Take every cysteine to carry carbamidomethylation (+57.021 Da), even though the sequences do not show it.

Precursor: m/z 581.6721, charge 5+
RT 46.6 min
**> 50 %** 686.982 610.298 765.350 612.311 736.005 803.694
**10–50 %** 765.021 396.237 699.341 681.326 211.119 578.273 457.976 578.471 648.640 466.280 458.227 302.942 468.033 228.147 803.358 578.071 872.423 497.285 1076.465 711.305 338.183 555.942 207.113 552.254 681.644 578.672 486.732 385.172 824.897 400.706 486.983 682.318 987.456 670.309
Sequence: ARPATDSFDDYPPRRGDDSFGDKYR [0.99]
Formula: C125H182N38O43 | Error: +0.6 ppm | Protein's organism: Homo sapiens
Interpreted peaks: 211.119 [b2-NH3], 228.147 [b2], 338.183 [y2], 385.172 [internal-PATD], 396.237 [b4], 466.280 [y3], 497.285 [b5], 555.942 [y14³⁺], 578.071 [precursor-H2O⁵⁺], 578.273 [precursor-NH3⁵⁺], 578.471 [precursor-NH3⁵⁺+i], 578.672 [precursor-NH3⁵⁺+2i], 610.298 [y15³⁺], 612.311 [b6], 648.640 [y16³⁺], 682.318 [b7-NH3], 686.982 [y17³⁺], 699.341 [b7], 736.005 [y18³⁺], 765.021 [y19³⁺], 765.350 [y19³⁺+i], 803.358 [y20³⁺], 803.694 [y20³⁺+i], 824.897 [y14-NH3²⁺], 872.423 [y7], 987.456 [y8], 1076.465 [b10]

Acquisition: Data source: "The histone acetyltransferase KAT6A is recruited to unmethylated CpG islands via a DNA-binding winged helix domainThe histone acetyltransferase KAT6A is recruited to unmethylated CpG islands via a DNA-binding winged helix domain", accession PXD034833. Species: Homo sapiens. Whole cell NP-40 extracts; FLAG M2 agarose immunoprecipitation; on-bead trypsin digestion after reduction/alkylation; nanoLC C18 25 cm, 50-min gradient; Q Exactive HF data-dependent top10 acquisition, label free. Experimental condition: strain: HEK293; material: cells; extract: FLAG immunoprecipitation. enzyme=trypsin. Fragmentation by HCD; spectra measured on Q Exactive HF.